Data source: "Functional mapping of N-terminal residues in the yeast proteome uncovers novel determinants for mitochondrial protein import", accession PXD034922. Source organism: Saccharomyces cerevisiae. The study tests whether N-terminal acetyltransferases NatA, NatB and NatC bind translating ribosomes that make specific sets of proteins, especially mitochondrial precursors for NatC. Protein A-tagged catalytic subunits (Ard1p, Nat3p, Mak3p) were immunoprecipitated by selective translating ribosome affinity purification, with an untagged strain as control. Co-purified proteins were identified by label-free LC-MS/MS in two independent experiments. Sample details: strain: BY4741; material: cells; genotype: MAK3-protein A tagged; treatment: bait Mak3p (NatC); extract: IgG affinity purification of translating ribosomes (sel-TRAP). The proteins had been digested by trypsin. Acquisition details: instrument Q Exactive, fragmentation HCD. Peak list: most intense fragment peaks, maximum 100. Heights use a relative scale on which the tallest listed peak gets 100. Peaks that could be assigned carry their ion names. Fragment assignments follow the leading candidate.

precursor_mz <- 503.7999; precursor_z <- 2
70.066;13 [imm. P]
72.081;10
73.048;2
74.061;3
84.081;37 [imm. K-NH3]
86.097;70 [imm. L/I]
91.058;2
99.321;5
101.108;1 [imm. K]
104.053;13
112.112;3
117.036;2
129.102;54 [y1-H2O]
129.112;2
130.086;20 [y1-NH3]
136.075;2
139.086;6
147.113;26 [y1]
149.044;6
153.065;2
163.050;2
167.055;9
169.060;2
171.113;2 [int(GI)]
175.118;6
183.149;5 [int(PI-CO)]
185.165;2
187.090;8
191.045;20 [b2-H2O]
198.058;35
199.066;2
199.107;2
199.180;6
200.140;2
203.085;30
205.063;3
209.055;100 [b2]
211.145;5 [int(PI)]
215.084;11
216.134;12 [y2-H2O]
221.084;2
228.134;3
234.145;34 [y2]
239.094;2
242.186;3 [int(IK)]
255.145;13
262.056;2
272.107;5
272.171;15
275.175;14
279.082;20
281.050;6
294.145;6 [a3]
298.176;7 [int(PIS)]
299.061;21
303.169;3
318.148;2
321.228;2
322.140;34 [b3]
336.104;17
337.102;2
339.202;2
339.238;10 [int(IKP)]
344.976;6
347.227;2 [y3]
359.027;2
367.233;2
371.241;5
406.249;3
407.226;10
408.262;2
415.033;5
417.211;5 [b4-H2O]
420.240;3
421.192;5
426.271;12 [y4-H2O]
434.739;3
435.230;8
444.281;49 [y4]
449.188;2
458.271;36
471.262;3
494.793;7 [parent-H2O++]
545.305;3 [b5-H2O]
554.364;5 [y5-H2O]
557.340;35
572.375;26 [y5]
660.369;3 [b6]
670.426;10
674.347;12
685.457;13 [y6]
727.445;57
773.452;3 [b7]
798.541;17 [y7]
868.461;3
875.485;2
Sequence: EGIIKPISK with a sodium ion in place of a proton (+21.982 Da); the site is not settled
Confidence: 90%
Observed mass: 1005.585 Da